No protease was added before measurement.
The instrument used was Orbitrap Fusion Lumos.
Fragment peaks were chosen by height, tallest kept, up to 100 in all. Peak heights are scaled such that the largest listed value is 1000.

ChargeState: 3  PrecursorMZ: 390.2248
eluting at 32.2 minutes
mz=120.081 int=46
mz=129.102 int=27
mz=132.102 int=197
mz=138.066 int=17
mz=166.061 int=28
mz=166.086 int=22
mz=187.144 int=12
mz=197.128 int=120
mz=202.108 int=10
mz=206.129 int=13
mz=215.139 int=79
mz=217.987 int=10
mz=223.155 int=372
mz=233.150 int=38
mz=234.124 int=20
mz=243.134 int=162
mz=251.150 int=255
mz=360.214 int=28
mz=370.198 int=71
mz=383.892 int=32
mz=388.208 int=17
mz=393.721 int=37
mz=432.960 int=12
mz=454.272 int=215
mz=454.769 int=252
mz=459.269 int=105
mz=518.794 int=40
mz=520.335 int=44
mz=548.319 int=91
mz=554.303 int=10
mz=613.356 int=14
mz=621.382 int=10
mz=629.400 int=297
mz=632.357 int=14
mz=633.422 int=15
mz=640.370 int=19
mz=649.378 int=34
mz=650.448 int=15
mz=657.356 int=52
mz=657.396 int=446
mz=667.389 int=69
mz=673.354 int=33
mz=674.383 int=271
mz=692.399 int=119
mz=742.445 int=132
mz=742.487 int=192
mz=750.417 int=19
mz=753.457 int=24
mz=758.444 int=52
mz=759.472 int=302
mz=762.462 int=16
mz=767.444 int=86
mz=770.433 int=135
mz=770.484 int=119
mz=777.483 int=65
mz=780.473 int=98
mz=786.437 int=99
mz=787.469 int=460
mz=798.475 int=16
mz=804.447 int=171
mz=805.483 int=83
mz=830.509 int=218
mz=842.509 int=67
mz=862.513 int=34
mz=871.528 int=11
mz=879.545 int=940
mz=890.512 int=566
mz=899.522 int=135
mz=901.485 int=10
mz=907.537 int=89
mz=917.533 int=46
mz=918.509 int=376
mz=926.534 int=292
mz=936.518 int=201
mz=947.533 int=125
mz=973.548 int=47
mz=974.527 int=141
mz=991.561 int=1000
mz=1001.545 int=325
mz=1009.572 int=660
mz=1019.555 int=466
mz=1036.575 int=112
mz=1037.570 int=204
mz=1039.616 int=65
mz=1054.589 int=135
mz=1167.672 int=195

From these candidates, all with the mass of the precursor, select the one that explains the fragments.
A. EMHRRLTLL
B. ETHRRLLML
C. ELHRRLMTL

Candidate C, ELHRRLMTL. Tally of matched b and y ions: 3 for A, 3 for B and 9 for C.

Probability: 98%
Explained peaks: 132.10 is y1, 215.14 is a2, 233.15 is y2, 243.13 is b2, 454.77 is y7-18^2+, 459.27 is y4-18, 674.38 is b5-18, 692.40 is b5, 777.48 is a6, 787.47 is b6-18, 805.48 is b6, 918.51 is b7-18, 926.53 is y7, 936.52 is b7, 1009.57 is a8, 1019.56 is b8-18, 1037.57 is b8, 1039.62 is y8
Likely also present: HIHLRIHEL, 3+, precursor 389.90. Ions: 251.15 is b2, 388.21 is b3, 657.40 is b5, 667.39 is y5, 770.48 is b6, 780.47 is y6, 907.54 is b7, 917.53 is y7, 1036.58 is b8